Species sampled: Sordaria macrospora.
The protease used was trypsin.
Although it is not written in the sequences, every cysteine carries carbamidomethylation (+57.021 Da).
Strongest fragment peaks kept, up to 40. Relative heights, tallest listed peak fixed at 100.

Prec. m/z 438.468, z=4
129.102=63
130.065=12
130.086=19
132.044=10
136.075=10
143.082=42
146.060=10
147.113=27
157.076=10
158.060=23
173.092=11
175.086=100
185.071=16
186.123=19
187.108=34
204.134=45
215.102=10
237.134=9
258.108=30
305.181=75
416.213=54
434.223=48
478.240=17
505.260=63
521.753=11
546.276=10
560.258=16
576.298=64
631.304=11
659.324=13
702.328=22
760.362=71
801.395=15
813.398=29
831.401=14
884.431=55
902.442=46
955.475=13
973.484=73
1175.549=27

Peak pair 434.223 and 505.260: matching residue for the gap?
Spacing 71.037 -> alanine (A), residue mass 71.037.

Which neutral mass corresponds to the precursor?
Using (m/z − 1.00728) × 4, the mass is 1749.843 Da.

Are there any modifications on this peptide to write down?
Yes. Modification entry: oxidation on W11.

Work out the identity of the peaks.
y1	147.113
y2	204.134
y3	305.181
y4	434.223
y5	505.260
y6	576.298
b2	143.082
b3	258.108
b7	702.328
b8	801.395
b9	902.442
b10	973.484
b11	1175.549
b13^2	659.324
y1-H2O	129.102
y1-NH3	130.086
y2-H2O	186.123
y2-NH3	187.108
y4-H2O	416.213
y7-H2O	760.362
y8-H2O	831.401
b9-H2O	884.431
b10-H2O	955.475
b10-H2O^2	478.240
internal TA	173.092
internal DV	215.102
internal HV	237.134

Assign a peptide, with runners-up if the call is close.
  AADVAHHVTAW[Oxidation]AAETGK (90%)